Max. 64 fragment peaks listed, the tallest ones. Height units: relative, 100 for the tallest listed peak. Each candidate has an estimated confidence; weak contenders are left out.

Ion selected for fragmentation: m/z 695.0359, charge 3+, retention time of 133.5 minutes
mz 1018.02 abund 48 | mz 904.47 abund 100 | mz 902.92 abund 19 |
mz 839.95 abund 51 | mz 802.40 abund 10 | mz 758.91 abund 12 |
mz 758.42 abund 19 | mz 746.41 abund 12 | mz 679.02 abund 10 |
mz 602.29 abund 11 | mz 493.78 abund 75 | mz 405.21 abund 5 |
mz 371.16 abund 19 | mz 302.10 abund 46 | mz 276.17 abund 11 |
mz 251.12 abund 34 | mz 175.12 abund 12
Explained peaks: 175.12 [y1 +R], 493.78 [y8(2+)], 758.42 [y13(2+)], 839.95 [y14(2+) +Y], 904.47 [y15(2+) +E], 276.17 [b2 +FK], 405.21 [b3 +E]
Proposed sequence: FKEYTTLVDQRPVSMIR (90%)
PTMs: none
Theoretical neutral mass: 2082.0932 Da
Error: -3.5 ppm
Matched intensity: 55%
Source protein: Glutamate synthase [NADPH] large chain (gltB, Q88CV4)
Position in protein: 814-830
Neutral mass: 2082.086 Da
Stretches of unproven order: F1-K2, T5-D9, Q10-I16

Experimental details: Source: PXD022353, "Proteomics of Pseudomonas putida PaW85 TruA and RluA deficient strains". Sample: Pseudomonas putida KT2440. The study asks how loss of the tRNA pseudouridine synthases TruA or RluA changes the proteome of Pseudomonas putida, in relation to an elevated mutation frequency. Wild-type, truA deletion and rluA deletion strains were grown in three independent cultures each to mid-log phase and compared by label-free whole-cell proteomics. The sample: strain: PaW85 (KT2440 isogenic); material: whole cells; genotype: wild type; medium: M9 glucose + casamino acids; time: mid-log phase. The digestion used trypsin. Run on LTQ Orbitrap XL.